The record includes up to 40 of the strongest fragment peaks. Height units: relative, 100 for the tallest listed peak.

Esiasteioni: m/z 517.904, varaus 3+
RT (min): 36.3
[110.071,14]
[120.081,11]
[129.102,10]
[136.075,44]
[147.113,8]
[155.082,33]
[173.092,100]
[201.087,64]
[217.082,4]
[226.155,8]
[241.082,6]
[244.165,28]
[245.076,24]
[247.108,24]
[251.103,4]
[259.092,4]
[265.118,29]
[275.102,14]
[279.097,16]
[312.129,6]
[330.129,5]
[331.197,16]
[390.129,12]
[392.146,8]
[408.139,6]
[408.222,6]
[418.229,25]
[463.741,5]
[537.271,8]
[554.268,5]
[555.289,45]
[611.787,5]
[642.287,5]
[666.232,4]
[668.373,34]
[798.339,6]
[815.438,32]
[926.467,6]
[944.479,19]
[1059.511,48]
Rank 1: AEEYDEFLHSSPK
Posterior probability: 0.99
Modifications: none
Elemental formula: C69H98N16O25
Monoisotopic mass: 1550.6889 Da
Matched intensity: 84%
Backbone bonds with an ion: 11 of 12
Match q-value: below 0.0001
From protein: Acetoacetyl-CoA synthetase (SMACR_01882, A0A8S8ZT66)
Precursor neutral mass: 1550.690 Da
Annotation:
147.113 → y1
244.165 → y2
331.197 → y3
418.229 → y4
555.289 → y5
668.373 → y6
815.438 → y7
408.222 → y7^2
944.479 → y8
1059.511 → y9
611.787 → y10^2
201.087 → b2
330.129 → b3
129.102 → y1-18
226.155 → y2-18
537.271 → y5-18
926.467 → y8-18
463.741 → y8-18^2
173.092 → a2
217.082 → int(DE-28)
241.082 → int(EE-18)
245.076 → int(DE)
251.103 → int(YD-28)
259.092 → int(EE)
279.097 → int(YD)
312.129 → int(HSS)
390.129 → int(EYD-18)
392.146 → int(DEF)
408.139 → int(EYD)
110.071 → imm H
120.081 → imm F
136.075 → imm Y

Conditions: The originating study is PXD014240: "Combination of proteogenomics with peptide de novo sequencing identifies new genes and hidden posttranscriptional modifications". The sample comes from Sordaria macrospora. Sample details: strain: R19027 (wild type); genotype: wild type; genome: PRJNA391581; material: mycelium; time: 7 days; medium: BMM liquid medium; method: trypsin digestion, pH 8. The digestion used trypsin.